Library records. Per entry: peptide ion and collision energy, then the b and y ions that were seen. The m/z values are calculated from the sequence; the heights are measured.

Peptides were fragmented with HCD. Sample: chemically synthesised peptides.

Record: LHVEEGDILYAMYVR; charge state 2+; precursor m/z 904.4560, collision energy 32
175.119 13 y1
251.150 100 b2
274.187 3 y2
350.219 36 b3
437.251 4 y3
479.261 7 b4
568.291 3 y4
608.304 4 b5
639.328 7 y5
780.352 6 b7
802.392 12 y6
847.914 17 y14++
893.436 4 b8
915.476 11 y7
1006.520 2 b9
1028.560 19 y8
1143.587 7 y9
1200.608 23 y10
1329.651 21 y11
1458.693 47 y12
1557.762 45 y13

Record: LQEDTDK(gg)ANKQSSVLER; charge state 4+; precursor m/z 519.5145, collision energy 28
175.119 15 y1
209.126 5 y3++
242.150 61 b2
258.661 4 y4++
304.162 19 y2
371.193 9 b3
417.246 98 y3
419.874 5 b10+++
508.238 10 b8++
516.314 58 y4
520.581 4 b13+++
530.613 6 y13+++
530.791 12 y9++
568.955 5 y14+++
591.299 7 b15+++
603.346 60 y5
611.969 42 y15+++
629.307 4 b10++
654.656 24 y16+++
687.378 10 y11++
690.378 100 y6
693.336 6 b11++
744.892 4 y12++
795.416 16 y13++
818.437 18 y7
852.929 15 y14++

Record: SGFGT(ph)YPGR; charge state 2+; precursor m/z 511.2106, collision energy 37
145.061 13 b2
175.119 20 y1
232.140 5 y2
246.632 3 y4++
292.129 5 b3
329.193 100 y3
349.151 2 b4
492.257 40 y4
730.292 2 y6
877.360 1 y7

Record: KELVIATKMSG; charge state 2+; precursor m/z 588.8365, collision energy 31
163.071 91 y2
258.145 45 b2
294.112 27 y3
371.229 45 b3
422.207 36 y4
470.297 82 b4
507.804 45 b9++
523.254 45 y5
551.320 100 b10++
583.381 45 b5
594.292 82 y6
654.419 36 b6
707.376 91 y7
755.466 36 b7
806.444 45 y8
883.561 36 b8
919.528 64 y9
1048.571 45 y10

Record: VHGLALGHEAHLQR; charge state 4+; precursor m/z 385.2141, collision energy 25
175.119 7 y1
208.634 6 y3++
237.135 37 b2
277.164 5 y4++
294.156 6 b3
297.491 26 y7+++
303.178 17 y2
312.682 9 y5++
316.498 18 y8+++
354.193 14 y9+++
374.865 4 b11+++
377.204 12 y6++
377.872 14 y10+++
393.224 2 b8++
407.240 9 b4
415.567 4 y11+++
416.262 27 y3
434.574 25 y12+++
445.733 38 y7++
457.746 5 b9++
474.244 100 y8++
478.277 40 b5
480.260 49 y13+++
493.264 3 b10++
530.786 35 y9++
553.320 11 y4
561.794 2 b11++
566.305 61 y10++
591.361 2 b6
622.847 2 y11++
624.358 18 y5
648.383 3 b7
651.357 5 y12++
753.400 19 y6
947.481 2 y8
985.521 1 b10

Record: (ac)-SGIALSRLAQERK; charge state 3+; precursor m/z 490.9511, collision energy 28
300.155 8 b3
371.193 4 b4
494.288 10 y8++
550.830 22 y9++
560.315 2 y4
586.349 100 y10++
642.891 4 y11++
671.402 14 y12++

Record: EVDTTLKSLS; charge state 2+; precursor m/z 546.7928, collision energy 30
106.050 74 y1
219.134 18 y2
229.118 51 b2
306.166 5 y3
344.145 10 b3
375.224 3 y7++
434.261 69 y4
445.193 3 b4
494.271 5 b9++
547.345 59 y5
648.393 62 y6
749.440 41 y7
787.420 5 b7
864.467 100 y8
874.452 23 b8
987.536 5 b9

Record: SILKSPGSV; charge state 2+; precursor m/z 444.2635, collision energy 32
118.086 36 y1
201.123 47 b2
205.118 21 y2
262.140 3 y3
314.207 4 b3
344.205 2 y7++
359.193 100 y4
442.302 4 b4
446.225 60 y5
529.334 8 b5
574.320 34 y6
626.387 5 b6
683.409 8 b7
687.404 84 y7
770.441 7 b8

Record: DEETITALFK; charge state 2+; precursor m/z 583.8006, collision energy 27
147.113 11 y1
245.077 91 b2
294.181 19 y2
346.721 3 y6++
374.119 22 b3
407.265 12 y3
461.766 1 y8++
475.167 13 b4
478.302 19 y4
526.287 2 y9++
579.350 60 y5
692.434 48 y6
793.482 87 y7
922.524 100 y8
1051.567 3 y9

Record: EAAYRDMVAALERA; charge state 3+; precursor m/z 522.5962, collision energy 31
201.087 6 b2
246.156 1 y2
272.124 2 b3
375.199 2 y3
488.283 3 y4
559.320 5 y5
566.301 100 y10++
630.357 8 y6
647.832 47 y11++
683.351 42 y12++
718.869 7 y13++

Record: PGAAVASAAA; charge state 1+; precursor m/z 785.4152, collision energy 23
226.119 4 b3
297.156 7 b4
396.224 34 b5
467.261 35 b6
489.267 7 y6
554.293 25 b7
625.330 65 b8
696.367 100 b9

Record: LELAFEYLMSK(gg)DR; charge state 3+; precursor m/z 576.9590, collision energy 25
175.119 6 y1
243.134 97 b2
290.146 12 y2
310.162 7 y4++
356.218 15 b3
375.682 22 y5++
427.255 6 b4
432.224 9 y6++
513.755 10 y7++
532.284 20 y3
574.324 5 b5
578.277 7 y8++
619.316 86 y4
651.811 38 y9++
687.330 34 y10++
703.366 18 b6
743.872 95 y11++
750.356 100 y5
808.393 21 y12++
863.440 33 y6
866.429 30 b7
979.513 9 b8
1026.504 22 y7
1155.546 10 y8
1302.615 3 y9
1373.652 1 y10